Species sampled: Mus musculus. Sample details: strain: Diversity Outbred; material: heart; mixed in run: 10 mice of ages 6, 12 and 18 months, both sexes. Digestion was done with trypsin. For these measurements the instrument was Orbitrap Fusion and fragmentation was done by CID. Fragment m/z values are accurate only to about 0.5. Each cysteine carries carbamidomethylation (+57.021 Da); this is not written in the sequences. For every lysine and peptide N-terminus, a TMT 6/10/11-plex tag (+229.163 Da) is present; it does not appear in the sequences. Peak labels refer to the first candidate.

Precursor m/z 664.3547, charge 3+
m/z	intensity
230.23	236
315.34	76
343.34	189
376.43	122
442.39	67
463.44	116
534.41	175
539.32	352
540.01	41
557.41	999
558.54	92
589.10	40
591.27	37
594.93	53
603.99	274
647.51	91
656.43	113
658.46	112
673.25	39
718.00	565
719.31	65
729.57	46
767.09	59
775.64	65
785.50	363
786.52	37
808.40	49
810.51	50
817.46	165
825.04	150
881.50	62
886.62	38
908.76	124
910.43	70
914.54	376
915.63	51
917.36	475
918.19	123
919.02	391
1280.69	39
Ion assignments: 315.34 = a1+, 343.34 = b1+, 376.43 = y1+, 442.39 = b2+, 463.44 = y2+, 534.41 = y3+, 539.32 = b3-H2O+, 557.41 = b3+, 558.54 = b3+ M+1, 591.27 = b8++, 594.93 = y8-H2O++, 603.99 = y8++, 647.51 = y4+, 656.43 = b4+, 658.46 = precursor-H2O+++, 718.00 = y10++, 729.57 = b10++, 775.64 = y11++, 785.50 = b5+, 786.52 = b5+ M+1, 808.40 = b12++, 810.51 = y5+, 825.04 = y12++
Candidates, best first:
- LVDVEEMNYLASK and a sodium ion in place of a proton (+21.982 Da), position not fixed by the fragments (probable)
From protein: Long-chain-fatty-acid--CoA ligase 1 (Acsl1, P41216)
Observed mass: 1990.042 Da